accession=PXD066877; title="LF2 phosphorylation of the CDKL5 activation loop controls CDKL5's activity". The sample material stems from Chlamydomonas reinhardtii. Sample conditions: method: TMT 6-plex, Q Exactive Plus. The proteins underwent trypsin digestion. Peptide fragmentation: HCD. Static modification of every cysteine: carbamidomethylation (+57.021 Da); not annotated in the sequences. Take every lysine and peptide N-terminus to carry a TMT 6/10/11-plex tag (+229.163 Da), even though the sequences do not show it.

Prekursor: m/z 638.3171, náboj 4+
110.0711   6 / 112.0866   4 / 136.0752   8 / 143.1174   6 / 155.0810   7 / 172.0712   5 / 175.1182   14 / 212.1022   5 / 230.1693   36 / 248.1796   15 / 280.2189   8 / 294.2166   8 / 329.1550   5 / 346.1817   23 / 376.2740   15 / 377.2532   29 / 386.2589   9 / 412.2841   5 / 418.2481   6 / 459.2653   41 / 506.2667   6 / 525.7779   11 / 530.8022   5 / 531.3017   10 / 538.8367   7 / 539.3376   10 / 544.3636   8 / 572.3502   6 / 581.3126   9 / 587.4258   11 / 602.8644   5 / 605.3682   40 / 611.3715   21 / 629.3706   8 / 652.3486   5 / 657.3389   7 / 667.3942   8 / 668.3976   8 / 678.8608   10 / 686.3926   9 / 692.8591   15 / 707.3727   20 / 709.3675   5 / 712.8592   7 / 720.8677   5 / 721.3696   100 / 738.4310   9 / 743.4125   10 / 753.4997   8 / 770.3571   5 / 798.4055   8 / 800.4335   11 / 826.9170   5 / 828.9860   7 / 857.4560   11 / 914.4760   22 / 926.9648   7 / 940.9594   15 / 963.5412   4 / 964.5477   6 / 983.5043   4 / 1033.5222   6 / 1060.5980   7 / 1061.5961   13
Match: TSYAGNARPPS[Phospho]AGPGGGGGGILGNR (near certain)
Mods: phosphorylation on S11; Theoretical neutral mass: 2549.2339 Da; Share of listed intensity explained: 56%; Protein's organism: Chlamydomonas reinhardtii; Measured neutral mass: 2549.239 Da; Residues whose order the peaks leave open: T1-S2, N6-R8, P9-G13, G23-N24
Peak labels:
ion	m/z
immonium R-NH3	112.09
immonium Y	136.08
int GP	155.08
int GN	172.07
y1	175.12
int GPG	212.10
tag ion	230.17
y3-NH3	329.16
y3	346.18
b2	418.25
y4	459.27
y12++	506.27
b8++	525.78
y5	572.35
b3	581.31
y6	629.37
b4	652.35
b11-H3PO4++	657.34
y7	686.39
b12-H3PO4++	692.86
b5	709.37
b13-H3PO4++	721.37
y8	743.41
b13++	770.36
b15-H3PO4++	798.41
y9	800.43
b16-H3PO4++	826.92
y10	857.46
y11	914.48
b20-H3PO4++	940.96
b8-NH3	1033.52